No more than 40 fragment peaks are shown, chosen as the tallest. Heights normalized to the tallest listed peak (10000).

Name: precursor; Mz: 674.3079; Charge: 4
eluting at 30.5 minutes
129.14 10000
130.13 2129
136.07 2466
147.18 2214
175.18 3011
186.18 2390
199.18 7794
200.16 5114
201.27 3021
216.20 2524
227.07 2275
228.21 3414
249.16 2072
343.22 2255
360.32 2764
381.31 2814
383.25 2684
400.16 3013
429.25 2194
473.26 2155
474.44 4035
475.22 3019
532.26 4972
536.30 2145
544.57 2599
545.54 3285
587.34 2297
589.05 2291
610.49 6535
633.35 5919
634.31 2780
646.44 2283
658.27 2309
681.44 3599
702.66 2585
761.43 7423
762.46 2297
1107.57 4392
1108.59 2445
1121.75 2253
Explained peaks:
147.18 y1 +K
360.32 y3 +RG
532.26 y5 +GD
633.35 y6 +T
761.43 y8 +GA
381.31 y8^2
1107.57 y12
129.14 b2 +AG
681.44 b14^2
343.22 y3-17
186.18 b3 or y2-18
136.07 Y immonium
634.31 y6 isotope
762.46 y8 isotope
1108.59 y12 isotope
Match: AGGSGGSDDHRYSNLIGSSDGATGDRGK
ID confidence: 90%
Runners-up: none in contention
Modified residues: none
Precursor mass error: -0.0 ppm
Share of listed intensity explained: 43%
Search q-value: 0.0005
Source protein: Pectate lyase (SAMN02927916_1365, A0ABY0LHB7)

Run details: Biological source: Flavobacterium sp. 316. Recorded for this sample: strain: DSM2064 (UW101); treatment: phosphate replete; dose: 1.4 mM KH2PO4; medium: Minimal A medium with glucose. For digestion, trypsin was used. Spectra were acquired on Orbitrap Fusion ETD. Fragment tolerance: 0.5 m/z.